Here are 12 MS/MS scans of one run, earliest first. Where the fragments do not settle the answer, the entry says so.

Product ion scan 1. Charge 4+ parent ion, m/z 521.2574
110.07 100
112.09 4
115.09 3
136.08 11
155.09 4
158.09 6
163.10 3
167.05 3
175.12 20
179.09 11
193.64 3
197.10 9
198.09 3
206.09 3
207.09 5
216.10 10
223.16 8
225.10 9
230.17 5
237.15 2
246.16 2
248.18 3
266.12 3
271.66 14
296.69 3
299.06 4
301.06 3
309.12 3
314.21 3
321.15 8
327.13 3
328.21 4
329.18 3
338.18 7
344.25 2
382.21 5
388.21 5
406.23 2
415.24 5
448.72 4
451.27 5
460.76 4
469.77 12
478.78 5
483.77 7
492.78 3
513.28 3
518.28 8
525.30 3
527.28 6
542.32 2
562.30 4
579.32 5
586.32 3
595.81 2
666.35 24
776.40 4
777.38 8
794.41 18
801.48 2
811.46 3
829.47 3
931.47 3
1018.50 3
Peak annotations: imm. H (110.07); imm. R-17 (112.09); imm. Y (136.08); y1-17 (158.09); y1 (175.12); b1(2+) (193.64); int SH-28 (197.10); int QS-18 (198.09); int SH-18 (207.09); int QS (216.10); int SH (225.10); whole tag (230.17); b2(2+) (237.15); int HQ (266.12); b3-98(2+) (271.66); y2-17 (321.15); b4-98(2+) (328.21); int SQI (329.18); y2 (338.18); b6-98(2+) (415.24); y3 (451.27); b7-98(2+) (483.77); b8-98(2+) (527.28); b3-98 (542.32); y4-17 (562.30); y4 (579.32); b9-98(2+) (595.81); y5 (666.35); y6-18 (776.40); y6-17 (777.38); y6 (794.41); b6-98 (829.47); y7 (931.47); y8 (1018.50)
Best hit: [TMT6plex]-RSS[Phospho]LSSHSHQSQIYR (85%); [TMT6plex]-RS[Phospho]SLSSHSHQSQIYR (10%)
PTMs: a TMT 6/10/11-plex tag on the N-terminus and phosphorylation on S3 | Mass error: -0.1 ppm | From protein: Protein transport protein Sec16A (SEC16A, O15027) | Protein positions: 1367-1381

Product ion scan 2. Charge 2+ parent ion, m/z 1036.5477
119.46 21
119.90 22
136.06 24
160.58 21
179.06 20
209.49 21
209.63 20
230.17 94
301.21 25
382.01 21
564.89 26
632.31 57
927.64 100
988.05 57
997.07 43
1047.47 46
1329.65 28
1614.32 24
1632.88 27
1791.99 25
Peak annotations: whole tag (230.17); b1 (301.21); b4 (632.31); y4 (927.64); b9-98 (1047.47)
Best hit: [TMT6plex]-ASEDTTSGS[Phospho]PPK[TMT6plex]K[TMT6plex] (80%)

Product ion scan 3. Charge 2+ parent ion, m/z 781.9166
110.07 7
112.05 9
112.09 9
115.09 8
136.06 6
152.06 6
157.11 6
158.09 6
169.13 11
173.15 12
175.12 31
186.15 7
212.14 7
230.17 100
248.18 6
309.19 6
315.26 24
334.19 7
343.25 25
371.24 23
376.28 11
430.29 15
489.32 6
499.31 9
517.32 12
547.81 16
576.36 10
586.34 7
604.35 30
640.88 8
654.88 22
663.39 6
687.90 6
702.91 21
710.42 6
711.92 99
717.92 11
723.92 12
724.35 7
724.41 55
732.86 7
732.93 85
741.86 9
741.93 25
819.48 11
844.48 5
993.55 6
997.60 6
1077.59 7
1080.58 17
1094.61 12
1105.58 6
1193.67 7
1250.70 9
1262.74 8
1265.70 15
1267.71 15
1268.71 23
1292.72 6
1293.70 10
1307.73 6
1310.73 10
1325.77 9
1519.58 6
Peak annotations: imm. R-17 (112.09); y1-18 (157.11); y1-17 (158.09); y1 (175.12); whole tag (230.17); a1 (315.26); b1 (343.25); y3 (371.24); b2 (430.29); a3 (489.32); b3-18 (499.31); b3 (517.32); b9-98(2+) (547.81); a4 (576.36); b4-18 (586.34); b4 (604.35); p-98(2+) (732.93); b9-98 (1094.61)
Best hit: [TMT6plex]-LSSSPPRAS[Phospho]PVR (99%)
PTMs: a TMT 6/10/11-plex tag on the N-terminus and phosphorylation on S9 | Mass error: +0.4 ppm | From protein: Ubiquitin carboxyl-terminal hydrolase 20 (USP20, Q9Y2K6) | Protein positions: 405-416

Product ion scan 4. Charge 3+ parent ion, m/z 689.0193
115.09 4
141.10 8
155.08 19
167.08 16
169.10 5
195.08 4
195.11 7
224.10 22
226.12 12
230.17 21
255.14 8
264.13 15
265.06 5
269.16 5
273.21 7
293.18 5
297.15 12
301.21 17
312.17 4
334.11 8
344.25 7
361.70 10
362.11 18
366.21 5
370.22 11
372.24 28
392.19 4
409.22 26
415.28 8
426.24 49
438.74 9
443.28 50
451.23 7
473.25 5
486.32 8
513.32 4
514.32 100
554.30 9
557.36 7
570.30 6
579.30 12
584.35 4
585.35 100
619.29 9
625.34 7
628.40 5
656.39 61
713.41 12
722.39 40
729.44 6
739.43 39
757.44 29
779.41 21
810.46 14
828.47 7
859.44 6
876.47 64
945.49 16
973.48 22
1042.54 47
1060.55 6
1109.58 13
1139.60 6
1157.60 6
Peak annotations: int AP-28 (141.10); int PG (155.08); int AP (169.10); int PP (195.11); int QP (226.12); whole tag (230.17); y2-17 (255.14); int PS[Phospho] (265.06); a1 (273.21); int PAQ (297.15); b1 (301.21); y3-17 (312.17); a2 (344.25); y7(2+) (361.70); int PPS[Phospho] (362.11); b2 (372.24); y4-17 (409.22); a3 (415.28); y4 (426.24); y9(2+) (438.74); b3 (443.28); int PGPAQ (451.23); y10-98(2+) (473.25); a4 (486.32); b4 (514.32); y5 (554.30); a5 (557.36); y12-98(2+) (570.30); b5 (585.35); y12(2+) (619.29); y6 (625.34); a6 (628.40); b6 (656.39); y7 (722.39); a7 (729.44); b7-18 (739.43); b7 (757.44); y8 (779.41); b8-18 (810.46); b8 (828.47); y9-17 (859.44); y9 (876.47); y10-98 (945.49); y11-98 (1042.54); y12-98 (1139.60)
Best hit: [TMT6plex]-AAAAAATAPPS[Phospho]PGPAQPGPR (99%)
PTMs: a TMT 6/10/11-plex tag on the N-terminus and phosphorylation on S11 | Mass error: +0.2 ppm | From protein: Sterile alpha motif domain-containing protein 1 (SAMD1, Q6SPF0) | Protein positions: 151-170

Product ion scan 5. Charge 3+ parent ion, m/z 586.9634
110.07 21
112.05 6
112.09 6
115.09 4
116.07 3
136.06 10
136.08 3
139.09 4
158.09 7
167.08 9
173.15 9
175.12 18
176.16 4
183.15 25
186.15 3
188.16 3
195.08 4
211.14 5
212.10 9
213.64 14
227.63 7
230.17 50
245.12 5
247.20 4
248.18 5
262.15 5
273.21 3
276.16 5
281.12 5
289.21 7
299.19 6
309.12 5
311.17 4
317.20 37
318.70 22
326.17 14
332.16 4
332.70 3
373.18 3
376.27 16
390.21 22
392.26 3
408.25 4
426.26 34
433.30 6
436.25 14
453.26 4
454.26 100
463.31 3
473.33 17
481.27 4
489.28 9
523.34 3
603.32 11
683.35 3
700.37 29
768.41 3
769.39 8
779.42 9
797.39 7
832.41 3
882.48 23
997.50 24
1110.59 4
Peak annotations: imm. H (110.07); imm. R-17 (112.09); y1-17 (158.09); y1 (175.12); int PL-28 (183.15); int PL (211.14); int PN (212.10); b2(2+) (227.63); whole tag (230.17); y2-17 (245.12); y2 (262.15); b3(2+) (276.16); a1 (289.21); int PNV (311.17); b1 (317.20); int PLD (326.17); b4(2+) (332.70); y3-17 (373.18); a2 (426.26); b2-18 (436.25); b2 (454.26); b7-98(2+) (481.27); y4 (489.28); y5 (603.32); y6-17 (683.35); y6 (700.37); y7-98 (769.39); b5 (779.42); y8-98 (882.48); y9-98 (997.50); y10-98 (1110.59)
Best hit: [TMT6plex]-SHPLDLS[Phospho]PNVQSR (99%)
PTMs: a TMT 6/10/11-plex tag on the N-terminus and phosphorylation on S7 | Mass error: +1.1 ppm | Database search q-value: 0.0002 | From protein: Arf-GAP with SH3 domain, ANK repeat and PH domain-containing protein 1 (ASAP1, Q9ULH1) | Protein positions: 1021-1033

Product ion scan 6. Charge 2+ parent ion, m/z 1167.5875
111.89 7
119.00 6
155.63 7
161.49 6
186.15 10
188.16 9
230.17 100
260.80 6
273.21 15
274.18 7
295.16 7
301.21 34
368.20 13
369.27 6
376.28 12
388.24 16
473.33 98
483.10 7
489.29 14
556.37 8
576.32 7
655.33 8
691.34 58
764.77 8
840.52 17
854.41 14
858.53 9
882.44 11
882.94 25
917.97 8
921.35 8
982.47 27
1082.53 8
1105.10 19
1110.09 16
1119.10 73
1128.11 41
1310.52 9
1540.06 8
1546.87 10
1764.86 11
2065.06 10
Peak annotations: whole tag (230.17); a1 (273.21); b1 (301.21); y1 (376.28); b2 (388.24); y2 (473.33); b3 (489.29); y3-98 (556.37); b4 (576.32); b5 (691.34); y5-98 (840.52); b6 (854.41); b14-98(2+) (882.44); b7 (982.47)
Best hit: [TMT6plex]-ASTSDYQVISDRQT[Phospho]PK[TMT6plex] (90%); [TMT6plex]-ASTSDYQVIS[Phospho]DRQTPK[TMT6plex] (10%)
PTMs: a TMT 6/10/11-plex tag on the N-terminus, phosphorylation on T14 and a TMT 6/10/11-plex tag on K16 | Mass error: -2.8 ppm | From protein: Nucleoporin NUP35 (NUP35, Q8NFH5) | Protein positions: 295-310

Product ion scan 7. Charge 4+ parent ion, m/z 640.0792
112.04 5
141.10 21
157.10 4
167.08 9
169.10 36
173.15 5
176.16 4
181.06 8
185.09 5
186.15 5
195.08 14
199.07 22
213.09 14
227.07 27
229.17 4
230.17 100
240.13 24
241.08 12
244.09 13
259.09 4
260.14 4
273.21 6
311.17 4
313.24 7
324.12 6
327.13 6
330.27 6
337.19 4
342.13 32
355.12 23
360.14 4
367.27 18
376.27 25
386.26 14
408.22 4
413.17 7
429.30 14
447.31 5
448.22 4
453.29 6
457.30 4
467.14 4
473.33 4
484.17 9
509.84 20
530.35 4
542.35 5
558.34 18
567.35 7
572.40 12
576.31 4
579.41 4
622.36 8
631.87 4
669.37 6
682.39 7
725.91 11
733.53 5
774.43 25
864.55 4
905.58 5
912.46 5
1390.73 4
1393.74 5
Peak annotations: b2-98 (227.07); whole tag (230.17); b3-98 (355.12); y2(2+) (367.27); y1 (376.27); y4(2+) (453.29); b4-98 (484.17); y5(2+) (509.84); int K[TMT6plex]PS (542.35); y6-18(2+) (558.34); y6(2+) (567.35); y7(2+) (631.87); y8(2+) (682.39); y9(2+) (725.91); y2 (733.53); y10(2+) (774.43); y4 (905.58); b6-98 (912.46)
Best hit: [Acetyl]-S[Phospho]DQEAK[TMT6plex]PSTEDLGDK[TMT6plex]K[TMT6plex] (99%)
PTMs: acetylation on the N-terminus, phosphorylation on S1, a TMT 6/10/11-plex tag on K6, a TMT 6/10/11-plex tag on K15 and a TMT 6/10/11-plex tag on K16 | Mass error: -2.0 ppm | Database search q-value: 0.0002 | From protein: Small ubiquitin-related modifier 1 (SUMO1, P63165) | Protein positions: 2-17

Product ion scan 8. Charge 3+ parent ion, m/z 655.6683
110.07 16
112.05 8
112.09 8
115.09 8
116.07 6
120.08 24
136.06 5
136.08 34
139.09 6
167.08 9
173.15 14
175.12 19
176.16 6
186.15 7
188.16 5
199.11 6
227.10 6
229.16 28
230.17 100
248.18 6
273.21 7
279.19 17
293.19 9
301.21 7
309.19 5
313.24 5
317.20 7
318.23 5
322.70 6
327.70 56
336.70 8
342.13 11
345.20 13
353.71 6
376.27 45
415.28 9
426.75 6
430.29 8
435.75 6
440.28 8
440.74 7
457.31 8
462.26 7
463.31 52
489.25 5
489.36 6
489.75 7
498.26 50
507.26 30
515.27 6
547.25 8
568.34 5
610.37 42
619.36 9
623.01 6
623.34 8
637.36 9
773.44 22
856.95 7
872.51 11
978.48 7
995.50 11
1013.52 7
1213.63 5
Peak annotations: imm. R-17 (112.09); imm. F (120.08); imm. Y (136.08); int PE-28 (199.11); int PE (227.10); b2(2+) (229.16); whole tag (230.17); a1 (273.21); b3(2+) (293.19); b1 (301.21); b4-98(2+) (327.70); int PED (342.13); y1 (376.27); b2-17 (440.28); b6-98(2+) (440.74); b2 (457.31); y2 (463.31); b7-98(2+) (498.26); b7(2+) (547.25); b3-17 (568.34); y3 (610.37); p-98(3+) (623.01); p-98(3+) isotope (623.34); y4 (773.44); y5 (872.51); b7-98 (995.50); y8 (1213.63)
Best hit: [TMT6plex]-ARQS[Phospho]PEDVYFSK[TMT6plex] (99%)
PTMs: a TMT 6/10/11-plex tag on the N-terminus, phosphorylation on S4 and a TMT 6/10/11-plex tag on K12 | Mass error: +1.0 ppm | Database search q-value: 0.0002 | From protein: Ephrin type-A receptor 2 (EPHA2, P29317) | Protein positions: 567-578

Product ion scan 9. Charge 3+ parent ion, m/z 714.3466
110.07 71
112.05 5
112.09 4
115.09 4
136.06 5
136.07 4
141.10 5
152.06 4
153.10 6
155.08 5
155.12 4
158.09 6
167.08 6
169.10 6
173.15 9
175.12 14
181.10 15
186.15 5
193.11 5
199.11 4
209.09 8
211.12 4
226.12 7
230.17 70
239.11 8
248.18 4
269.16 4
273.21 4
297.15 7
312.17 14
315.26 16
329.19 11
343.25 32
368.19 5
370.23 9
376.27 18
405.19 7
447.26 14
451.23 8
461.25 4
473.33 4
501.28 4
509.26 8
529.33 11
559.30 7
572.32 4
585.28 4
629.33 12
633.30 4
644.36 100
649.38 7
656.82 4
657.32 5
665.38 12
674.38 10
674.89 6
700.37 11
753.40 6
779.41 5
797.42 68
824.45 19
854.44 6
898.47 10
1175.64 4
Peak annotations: imm. H (110.07); imm. R-17 (112.09); int PA-28 (141.10); int PG (155.08); y1-17 (158.09); int PA (169.10); y1 (175.12); int TP-18 (181.10); int TP (199.11); int HT-28 (211.12); int PAG (226.12); whole tag (230.17); int HT (239.11); int PAGA (297.15); y3-17 (312.17); a1 (315.26); y3 (329.19); b1 (343.25); int PAGAA (368.19); y5 (501.28); y11-18(2+) (509.26); b2 (529.33); y6 (572.32); y7 (629.33); b3 (644.36); y8 (700.37); y9-18 (779.41); y9 (797.42); b5-98 (824.45); y10 (898.47)
Best hit: [TMT6plex]-IWDPT[Phospho]PSHTPAGAATPGR (80%); [TMT6plex]-IWDPTPSHT[Phospho]PAGAATPGR (5%); [TMT6plex]-IWDPTPS[Phospho]HTPAGAATPGR (5%)
From protein: Splicing factor 3B subunit 1 (SF3B1, O75533) | Protein positions: 253-270

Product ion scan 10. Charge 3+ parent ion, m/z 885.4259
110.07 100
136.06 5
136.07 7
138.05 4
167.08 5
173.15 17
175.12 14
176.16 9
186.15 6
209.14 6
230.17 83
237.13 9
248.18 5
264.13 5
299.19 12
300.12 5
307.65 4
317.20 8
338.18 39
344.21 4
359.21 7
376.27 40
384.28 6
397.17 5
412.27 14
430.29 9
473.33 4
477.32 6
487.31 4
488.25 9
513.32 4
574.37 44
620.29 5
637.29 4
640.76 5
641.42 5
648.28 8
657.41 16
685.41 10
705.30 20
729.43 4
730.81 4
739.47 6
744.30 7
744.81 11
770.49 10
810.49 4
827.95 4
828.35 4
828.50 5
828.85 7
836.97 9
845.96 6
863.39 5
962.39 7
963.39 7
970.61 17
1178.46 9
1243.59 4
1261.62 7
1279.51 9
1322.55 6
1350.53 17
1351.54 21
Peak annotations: imm. H (110.07); int HV-28 (209.14); whole tag (230.17); int HV (237.13); b1 (359.21); y1 (376.27); y2 (477.32); b2 (488.25); y3 (574.37); a3 (620.29); b3 (648.28); y4-98 (657.41); b4 (705.30); b11(2+) (744.30); b11(2+) isotope (744.81); y5-98 (770.49); b13-18(2+) (828.35); b13-18(2+) isotope (828.85); b6 (962.39); b6 isotope (963.39); y7-98 (970.61); b8 (1178.46); b9 (1279.51); a10 (1322.55); b10 (1350.53); b10 isotope (1351.54)
Best hit: [TMT6plex]-EEC[Carbamidomethyl]GPC[Carbamidomethyl]TDTAHVSLIT[Phospho]PTK[TMT6plex] (90%); [TMT6plex]-EEC[Carbamidomethyl]GPC[Carbamidomethyl]TDTAHVS[Phospho]LITPTK[TMT6plex] (10%)
PTMs: a TMT 6/10/11-plex tag on the N-terminus, carbamidomethylation on C3, carbamidomethylation on C6, phosphorylation on T16 and a TMT 6/10/11-plex tag on K19 | Mass error: +0.9 ppm | From protein: AN1-type zinc finger protein 3 (ZFAND3, Q9H8U3) | Protein positions: 97-115

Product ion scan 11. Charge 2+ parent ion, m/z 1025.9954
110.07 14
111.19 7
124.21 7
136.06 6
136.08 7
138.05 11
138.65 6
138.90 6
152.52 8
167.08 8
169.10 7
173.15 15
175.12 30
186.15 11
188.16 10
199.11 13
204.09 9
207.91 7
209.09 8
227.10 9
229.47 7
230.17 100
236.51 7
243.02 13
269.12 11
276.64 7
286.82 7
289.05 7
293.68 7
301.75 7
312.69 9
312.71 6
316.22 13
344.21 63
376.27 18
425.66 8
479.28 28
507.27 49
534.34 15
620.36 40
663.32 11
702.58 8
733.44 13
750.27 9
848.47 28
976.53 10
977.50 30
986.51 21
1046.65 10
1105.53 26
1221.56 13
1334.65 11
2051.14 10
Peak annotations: imm. Y (136.08); y1 (175.12); whole tag (230.17); a1 (316.22); b1 (344.21); a2 (479.28); b2 (507.27); b3 (620.36); y6-98 (663.32); b4 (733.44); b5 (848.47); b6 (976.53); y10-98 (1105.53)
Best hit: [TMT6plex]-NYILDQTNVYGS[Phospho]AQR (90%); [TMT6plex]-NYILDQT[Phospho]NVYGSAQR (5%)
PTMs: a TMT 6/10/11-plex tag on the N-terminus and phosphorylation on S12 | Mass error: +1.9 ppm | From protein: Heterogeneous nuclear ribonucleoprotein U-like protein 1 (HNRNPUL1, Q9BUJ2) | Protein positions: 501-515

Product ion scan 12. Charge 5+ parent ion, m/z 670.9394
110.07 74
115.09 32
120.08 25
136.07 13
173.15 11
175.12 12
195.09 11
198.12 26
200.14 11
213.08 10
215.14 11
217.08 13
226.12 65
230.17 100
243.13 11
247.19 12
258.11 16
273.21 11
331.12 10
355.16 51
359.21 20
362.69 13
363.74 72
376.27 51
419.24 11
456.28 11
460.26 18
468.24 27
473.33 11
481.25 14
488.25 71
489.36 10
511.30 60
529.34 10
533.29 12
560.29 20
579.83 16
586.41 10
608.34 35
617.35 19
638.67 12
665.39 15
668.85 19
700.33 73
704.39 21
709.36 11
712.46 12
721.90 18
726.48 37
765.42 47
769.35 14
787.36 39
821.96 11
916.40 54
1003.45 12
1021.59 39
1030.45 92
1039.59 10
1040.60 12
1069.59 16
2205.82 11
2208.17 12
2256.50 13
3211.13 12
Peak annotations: imm. H (110.07); int GH (195.09); int PQ-28 (198.12); int PD (213.08); int EL-28 (215.14); int SE (217.08); int PQ (226.12); whole tag (230.17); int EL (243.13); int QE (258.11); int SEN (331.12); int PQE (355.16); b1 (359.21); y4(2+) (363.74); y1 (376.27); a2 (460.26); int IPQE (468.24); b2 (488.25); y7-98(2+) (511.30); y7(2+) (560.29); y8-98(2+) (579.83); y9-98(2+) (608.34); b4 (700.33); y11-98(2+) (721.90); y4 (726.48); y12-98(2+) (765.42); b5-18 (769.35); b5 (787.36); y13-98(2+) (821.96); b6 (916.40); y7-98 (1021.59); b7 (1030.45)
Best hit: [TMT6plex]-EEPDSENIPQELLSNLGHPES[Phospho]PPRK[TMT6plex] (99%)
PTMs: a TMT 6/10/11-plex tag on the N-terminus, phosphorylation on S21 and a TMT 6/10/11-plex tag on K25 | Mass error: +0.3 ppm | From protein: S-phase kinase-associated protein 2 (SKP2, Q13309) | Protein positions: 44-68

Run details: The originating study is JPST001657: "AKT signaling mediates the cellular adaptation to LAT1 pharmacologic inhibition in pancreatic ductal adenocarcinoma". Sampled organism(s): Homo sapiens. Cleaved with trypsin. Spectra were acquired on Q Exactive.